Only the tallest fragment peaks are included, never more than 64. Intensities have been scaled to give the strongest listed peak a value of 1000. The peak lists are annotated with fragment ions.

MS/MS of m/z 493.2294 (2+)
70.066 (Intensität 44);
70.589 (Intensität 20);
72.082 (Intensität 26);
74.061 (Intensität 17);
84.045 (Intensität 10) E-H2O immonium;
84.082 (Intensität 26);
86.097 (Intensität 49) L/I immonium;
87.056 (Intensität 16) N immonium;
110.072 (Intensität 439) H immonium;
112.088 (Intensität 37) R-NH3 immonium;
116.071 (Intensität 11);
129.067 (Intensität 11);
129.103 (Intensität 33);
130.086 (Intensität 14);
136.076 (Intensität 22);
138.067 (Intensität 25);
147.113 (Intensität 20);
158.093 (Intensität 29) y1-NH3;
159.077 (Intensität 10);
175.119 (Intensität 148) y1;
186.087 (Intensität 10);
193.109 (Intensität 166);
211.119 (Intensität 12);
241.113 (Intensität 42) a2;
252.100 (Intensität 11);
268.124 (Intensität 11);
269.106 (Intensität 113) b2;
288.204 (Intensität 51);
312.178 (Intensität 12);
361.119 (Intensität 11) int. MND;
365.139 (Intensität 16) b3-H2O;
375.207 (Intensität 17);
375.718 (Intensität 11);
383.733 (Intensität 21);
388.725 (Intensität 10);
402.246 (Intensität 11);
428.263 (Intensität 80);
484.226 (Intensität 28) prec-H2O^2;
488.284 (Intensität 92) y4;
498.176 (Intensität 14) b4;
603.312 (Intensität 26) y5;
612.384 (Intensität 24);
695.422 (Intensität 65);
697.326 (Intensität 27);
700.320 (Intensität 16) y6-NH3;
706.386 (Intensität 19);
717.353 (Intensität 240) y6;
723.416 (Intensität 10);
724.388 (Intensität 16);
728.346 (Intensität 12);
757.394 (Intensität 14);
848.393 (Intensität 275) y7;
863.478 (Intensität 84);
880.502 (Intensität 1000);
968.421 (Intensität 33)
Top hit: HMNDIAER
Confidence: 99%
Next best: nothing close
Modified residues: none
Monoisotopic mass: 984.4447 Da
Mass error: -0.5 ppm
Share of listed intensity explained: 44%
Precursor neutral mass: 984.444 Da
Stretches of unproven order: I5-E7

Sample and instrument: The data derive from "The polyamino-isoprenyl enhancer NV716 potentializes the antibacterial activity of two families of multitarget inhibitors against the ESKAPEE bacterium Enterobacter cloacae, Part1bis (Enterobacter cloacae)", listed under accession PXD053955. The biological material was derived from Enterobacter cloacae. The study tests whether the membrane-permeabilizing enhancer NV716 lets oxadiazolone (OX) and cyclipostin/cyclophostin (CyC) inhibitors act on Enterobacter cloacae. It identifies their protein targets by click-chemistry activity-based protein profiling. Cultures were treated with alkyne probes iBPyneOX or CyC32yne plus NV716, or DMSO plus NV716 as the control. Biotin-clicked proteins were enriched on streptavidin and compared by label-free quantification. Conditions of this sample: strain: ATCC 23355; material: cell lysate; extract: streptavidin enrichment of click-labelled proteins. Enzyme used for proteolysis: trypsin. MS instrument: Q Exactive Plus. Charge deconvolution was applied to those fragments whose charge was readable.